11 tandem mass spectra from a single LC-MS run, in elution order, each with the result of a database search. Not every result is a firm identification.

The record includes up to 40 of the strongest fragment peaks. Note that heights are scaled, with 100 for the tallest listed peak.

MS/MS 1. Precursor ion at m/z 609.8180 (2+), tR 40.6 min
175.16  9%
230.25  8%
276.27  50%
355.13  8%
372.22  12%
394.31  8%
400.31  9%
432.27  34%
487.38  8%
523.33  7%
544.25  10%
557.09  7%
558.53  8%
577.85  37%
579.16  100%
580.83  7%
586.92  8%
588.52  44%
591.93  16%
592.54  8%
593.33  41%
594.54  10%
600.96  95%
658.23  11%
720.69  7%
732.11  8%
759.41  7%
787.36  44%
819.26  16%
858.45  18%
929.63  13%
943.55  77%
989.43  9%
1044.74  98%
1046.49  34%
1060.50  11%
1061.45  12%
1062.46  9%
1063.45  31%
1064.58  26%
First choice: (+229.16)-GLSGNEAADR, probability 98%
Peak annotations: 175.16: y1; 432.27: y4; 732.11: y7; 819.26: y8; 400.31: b2; 487.38: b3; 544.25: b4; 787.36: b6; 858.45: b7; 929.63: b8; 1044.74: b9; 372.22: a2; 759.41: a6; 658.23: b5 or y6-NH3; 600.96: precursor-H2O^2+

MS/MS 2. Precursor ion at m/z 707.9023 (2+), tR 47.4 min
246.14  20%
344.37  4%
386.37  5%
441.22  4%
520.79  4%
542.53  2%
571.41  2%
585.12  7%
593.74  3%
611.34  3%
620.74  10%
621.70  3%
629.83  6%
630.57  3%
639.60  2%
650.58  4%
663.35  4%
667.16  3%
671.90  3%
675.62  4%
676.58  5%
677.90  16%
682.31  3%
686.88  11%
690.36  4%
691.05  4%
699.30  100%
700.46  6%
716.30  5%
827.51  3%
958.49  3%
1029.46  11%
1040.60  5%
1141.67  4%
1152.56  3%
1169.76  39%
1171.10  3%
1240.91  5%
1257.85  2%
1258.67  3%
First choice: (+229.16)-RAIEQAAAEAR, probability 95%
Peak annotations: 246.14: y2; 716.30: y7; 958.49: y9; 1029.46: y10; 386.37: b1; 827.51: b5; 1040.60: b8; 1169.76: b9; 620.74: b10^2+; 571.41: y6-NH3; 682.31: b4-NH3; 1152.56: b9-NH3; 542.53: a3; 1141.67: a9

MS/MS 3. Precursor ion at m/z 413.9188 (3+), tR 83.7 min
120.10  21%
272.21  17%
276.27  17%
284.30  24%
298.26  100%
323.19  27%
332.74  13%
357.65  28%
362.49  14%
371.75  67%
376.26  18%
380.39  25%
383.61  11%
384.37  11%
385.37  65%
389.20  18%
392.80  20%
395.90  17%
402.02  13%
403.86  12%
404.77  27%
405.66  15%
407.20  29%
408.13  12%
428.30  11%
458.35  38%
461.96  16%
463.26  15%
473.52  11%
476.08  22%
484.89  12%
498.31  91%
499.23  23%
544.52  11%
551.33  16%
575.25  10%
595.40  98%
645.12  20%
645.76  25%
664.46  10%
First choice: (+229.16)-VEHFLLPR, probability 80% or something unlisted, probability 20%
Peak annotations: 272.21: y2; 385.37: y3; 498.31: y4; 323.19: y5^2+; 458.35: b2; 595.40: b3; 298.26: b3^2+; 371.75: b4^2+; 428.30: b5^2+; 484.89: b6^2+; 120.10: imm(F); 499.23: y4 isotope

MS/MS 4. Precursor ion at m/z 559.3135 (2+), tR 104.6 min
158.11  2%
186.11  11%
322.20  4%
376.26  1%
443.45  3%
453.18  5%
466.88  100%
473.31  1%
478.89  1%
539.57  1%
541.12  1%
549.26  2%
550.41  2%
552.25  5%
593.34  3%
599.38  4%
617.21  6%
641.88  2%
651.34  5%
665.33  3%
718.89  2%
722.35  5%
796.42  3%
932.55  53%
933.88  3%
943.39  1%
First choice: not identified

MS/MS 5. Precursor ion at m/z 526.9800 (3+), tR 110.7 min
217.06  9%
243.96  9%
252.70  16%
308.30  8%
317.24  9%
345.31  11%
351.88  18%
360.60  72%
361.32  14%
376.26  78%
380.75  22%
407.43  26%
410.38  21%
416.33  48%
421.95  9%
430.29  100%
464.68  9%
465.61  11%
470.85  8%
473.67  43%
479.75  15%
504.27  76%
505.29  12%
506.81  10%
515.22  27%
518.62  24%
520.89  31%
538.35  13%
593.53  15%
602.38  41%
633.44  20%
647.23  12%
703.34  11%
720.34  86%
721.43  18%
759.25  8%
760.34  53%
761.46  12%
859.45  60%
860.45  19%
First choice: none found

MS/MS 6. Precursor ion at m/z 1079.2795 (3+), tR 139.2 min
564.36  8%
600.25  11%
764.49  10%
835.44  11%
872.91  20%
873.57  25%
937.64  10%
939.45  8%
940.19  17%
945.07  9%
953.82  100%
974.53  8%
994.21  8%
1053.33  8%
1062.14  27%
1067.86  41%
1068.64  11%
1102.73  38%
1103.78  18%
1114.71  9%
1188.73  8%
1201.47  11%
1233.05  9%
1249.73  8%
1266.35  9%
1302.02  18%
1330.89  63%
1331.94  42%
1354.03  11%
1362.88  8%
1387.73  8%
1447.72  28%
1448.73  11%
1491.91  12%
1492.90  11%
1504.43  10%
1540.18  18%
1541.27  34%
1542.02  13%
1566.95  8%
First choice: no reliable match

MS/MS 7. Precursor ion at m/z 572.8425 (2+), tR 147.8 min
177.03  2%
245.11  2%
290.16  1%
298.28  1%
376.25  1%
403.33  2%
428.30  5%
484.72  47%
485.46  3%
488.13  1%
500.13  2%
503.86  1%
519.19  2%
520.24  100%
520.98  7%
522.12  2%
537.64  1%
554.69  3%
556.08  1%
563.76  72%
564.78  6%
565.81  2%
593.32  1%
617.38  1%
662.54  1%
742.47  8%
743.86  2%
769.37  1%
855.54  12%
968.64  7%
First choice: (+229.16)-NVLGELLAS, probability 85% or something unlisted, probability 15%
Peak annotations: 177.03: y2; 290.16: y3; 742.47: b5; 855.54: b6; 968.64: b7; 563.76: precursor-H2O^2+

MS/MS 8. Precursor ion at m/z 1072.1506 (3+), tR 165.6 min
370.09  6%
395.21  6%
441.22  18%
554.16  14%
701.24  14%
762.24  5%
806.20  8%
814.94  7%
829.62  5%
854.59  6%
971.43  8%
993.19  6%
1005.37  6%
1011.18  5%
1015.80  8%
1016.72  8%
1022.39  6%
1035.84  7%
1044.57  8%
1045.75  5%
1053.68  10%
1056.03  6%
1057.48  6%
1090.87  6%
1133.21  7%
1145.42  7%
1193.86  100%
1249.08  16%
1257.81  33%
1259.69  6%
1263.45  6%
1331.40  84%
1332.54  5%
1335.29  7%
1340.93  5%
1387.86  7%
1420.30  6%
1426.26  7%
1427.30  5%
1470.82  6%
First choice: no reliable match

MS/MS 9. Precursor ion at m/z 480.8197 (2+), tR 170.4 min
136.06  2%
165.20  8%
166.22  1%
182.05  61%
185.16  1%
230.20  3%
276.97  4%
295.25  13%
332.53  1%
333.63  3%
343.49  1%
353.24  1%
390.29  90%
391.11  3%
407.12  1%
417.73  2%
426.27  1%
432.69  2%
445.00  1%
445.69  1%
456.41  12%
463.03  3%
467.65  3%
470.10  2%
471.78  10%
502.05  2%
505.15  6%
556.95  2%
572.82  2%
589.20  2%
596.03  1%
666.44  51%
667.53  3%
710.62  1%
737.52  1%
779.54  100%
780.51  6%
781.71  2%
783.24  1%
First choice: unassigned

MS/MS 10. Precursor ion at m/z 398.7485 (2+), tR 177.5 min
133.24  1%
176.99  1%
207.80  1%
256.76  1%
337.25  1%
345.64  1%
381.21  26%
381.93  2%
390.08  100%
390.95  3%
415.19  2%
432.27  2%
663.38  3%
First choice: not identified

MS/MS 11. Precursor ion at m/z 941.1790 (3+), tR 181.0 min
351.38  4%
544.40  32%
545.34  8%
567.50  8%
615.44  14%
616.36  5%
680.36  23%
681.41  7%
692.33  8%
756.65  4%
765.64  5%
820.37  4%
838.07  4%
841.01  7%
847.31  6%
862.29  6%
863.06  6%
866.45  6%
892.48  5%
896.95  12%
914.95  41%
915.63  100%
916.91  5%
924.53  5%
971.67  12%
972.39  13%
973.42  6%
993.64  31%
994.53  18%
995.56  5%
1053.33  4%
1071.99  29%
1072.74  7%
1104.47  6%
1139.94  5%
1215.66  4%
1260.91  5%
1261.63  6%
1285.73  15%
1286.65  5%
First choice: (+42.01)-MQPPAISLLPPPAVASSMVNYAPAK(+229.16), probability 90%
Peak annotations: 544.40: y3; 615.44: y4; 892.48: y6; 866.45: y15^2+; 914.95: y16^2+; 971.67: y17^2+; 1071.99: y19^2+; 1260.91: y23^2+; 680.36: b6; 993.64: b9; 545.34: y3 isotope; 616.36: y4 isotope; 681.41: b6 isotope; 994.53: b9 isotope

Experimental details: The biological source of the sample is Paratrimastix pyriformis. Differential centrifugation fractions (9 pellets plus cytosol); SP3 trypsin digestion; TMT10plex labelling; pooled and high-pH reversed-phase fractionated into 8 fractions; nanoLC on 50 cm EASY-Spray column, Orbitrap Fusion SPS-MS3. Sample conditions: material: cells; tmt channels: differential centrifugation subcellular fractions (LOPIT). Digested with trypsin. How were the spectra acquired? On Orbitrap Fusion, using CID. Low-resolution MS/MS; allow 0.5 m/z on fragment masses.